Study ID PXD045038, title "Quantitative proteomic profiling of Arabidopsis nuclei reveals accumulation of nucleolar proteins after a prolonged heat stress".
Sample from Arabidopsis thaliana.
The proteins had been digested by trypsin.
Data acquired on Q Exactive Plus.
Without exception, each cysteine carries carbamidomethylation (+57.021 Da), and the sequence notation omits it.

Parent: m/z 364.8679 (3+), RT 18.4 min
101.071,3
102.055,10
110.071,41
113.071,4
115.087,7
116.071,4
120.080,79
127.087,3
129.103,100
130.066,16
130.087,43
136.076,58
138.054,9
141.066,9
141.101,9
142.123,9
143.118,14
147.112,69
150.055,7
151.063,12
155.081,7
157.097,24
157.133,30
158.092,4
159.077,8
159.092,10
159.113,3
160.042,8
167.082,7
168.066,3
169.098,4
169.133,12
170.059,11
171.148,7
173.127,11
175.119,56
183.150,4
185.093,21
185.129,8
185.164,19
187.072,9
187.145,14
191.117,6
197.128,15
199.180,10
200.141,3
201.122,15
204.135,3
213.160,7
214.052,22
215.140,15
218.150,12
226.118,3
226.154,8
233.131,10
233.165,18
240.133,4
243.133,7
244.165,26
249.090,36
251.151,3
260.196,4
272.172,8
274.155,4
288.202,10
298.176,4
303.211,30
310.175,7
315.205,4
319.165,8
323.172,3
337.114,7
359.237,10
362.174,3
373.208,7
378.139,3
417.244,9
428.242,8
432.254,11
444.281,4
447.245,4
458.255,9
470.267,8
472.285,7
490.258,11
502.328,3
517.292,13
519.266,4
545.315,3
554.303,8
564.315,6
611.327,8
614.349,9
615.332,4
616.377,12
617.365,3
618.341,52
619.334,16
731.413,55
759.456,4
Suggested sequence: ITM[+15.9949]IWEKR, probability 99%
Molecular formula: C49H81N13O13S | Error: +1.9 ppm | Explained intensity: 21% | Backbone bonds with an ion: 7 of 7
Ion assignments:
immonium E	102.055
y1-NH3	158.092
immonium W	159.092
y1	175.119
a2	187.145
b2-H2O	197.128
b2	215.140
b3-CH4SO	298.176
y2	303.211
b3	362.174
y3	432.254
y7-CH4SO++	458.255
y7++	490.258
y4	618.341
y5	731.413